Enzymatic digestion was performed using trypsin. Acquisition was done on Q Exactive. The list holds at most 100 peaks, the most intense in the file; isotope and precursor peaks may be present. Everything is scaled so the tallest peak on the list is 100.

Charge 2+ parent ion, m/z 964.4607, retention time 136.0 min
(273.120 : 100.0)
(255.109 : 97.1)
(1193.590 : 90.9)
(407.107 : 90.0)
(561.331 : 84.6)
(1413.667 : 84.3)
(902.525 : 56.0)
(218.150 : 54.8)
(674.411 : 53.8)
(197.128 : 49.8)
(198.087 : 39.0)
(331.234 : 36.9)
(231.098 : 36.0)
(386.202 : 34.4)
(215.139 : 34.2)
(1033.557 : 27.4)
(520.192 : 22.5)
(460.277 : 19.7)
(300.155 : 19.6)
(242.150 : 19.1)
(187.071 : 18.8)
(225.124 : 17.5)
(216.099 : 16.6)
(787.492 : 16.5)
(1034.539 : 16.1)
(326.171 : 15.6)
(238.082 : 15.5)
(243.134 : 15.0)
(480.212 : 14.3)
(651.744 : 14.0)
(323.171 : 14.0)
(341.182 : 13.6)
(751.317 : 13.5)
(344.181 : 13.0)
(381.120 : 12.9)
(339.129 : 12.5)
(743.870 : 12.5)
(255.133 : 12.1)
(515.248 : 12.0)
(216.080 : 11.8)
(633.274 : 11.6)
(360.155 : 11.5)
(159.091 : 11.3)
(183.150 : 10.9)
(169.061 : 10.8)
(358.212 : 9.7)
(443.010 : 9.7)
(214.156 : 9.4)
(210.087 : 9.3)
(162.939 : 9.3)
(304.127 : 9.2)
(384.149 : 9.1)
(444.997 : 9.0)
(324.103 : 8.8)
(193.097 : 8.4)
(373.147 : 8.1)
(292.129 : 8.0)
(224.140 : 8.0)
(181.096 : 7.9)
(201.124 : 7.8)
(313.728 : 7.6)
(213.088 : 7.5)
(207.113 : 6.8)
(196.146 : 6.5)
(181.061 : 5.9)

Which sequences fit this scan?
{"GSQLEGYC[+57.0215]MDLLTELAK": "near certain"}

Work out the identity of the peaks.
169.061	internal EG-H2O
187.071	internal EG
197.128	internal LT-H2O
198.087	internal SQ-H2O
201.124	y2-NH3
213.088	internal TE-H2O
214.156	internal QL-CO
215.139	internal LT
216.099	internal SQ
218.150	y2
225.124	internal LE-H2O
231.098	internal TE
242.150	internal QL
243.134	internal LE
255.109	b3-H2O
273.120	b3
300.155	internal LEG
324.103	internal YC[+57.0215]
326.171	internal LTE-H2O
331.234	y3
344.181	internal LTE
381.120	internal GYC[+57.0215]
386.202	b4
407.107	internal C[+57.0215]MD
460.277	y4
515.248	b5
520.192	internal C[+57.0215]MDL
561.331	y5
674.411	y6
787.492	y7
902.525	y8
1033.557	y9
1193.590	y10
1413.667	y12

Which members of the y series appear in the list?
y2, y3, y4, y5, y6, y7, y8, y9, y10 and y12.

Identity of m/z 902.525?
For m/z 902.525, the assignment is y8: the last 8 residues (DLLTELAK), charge 1+.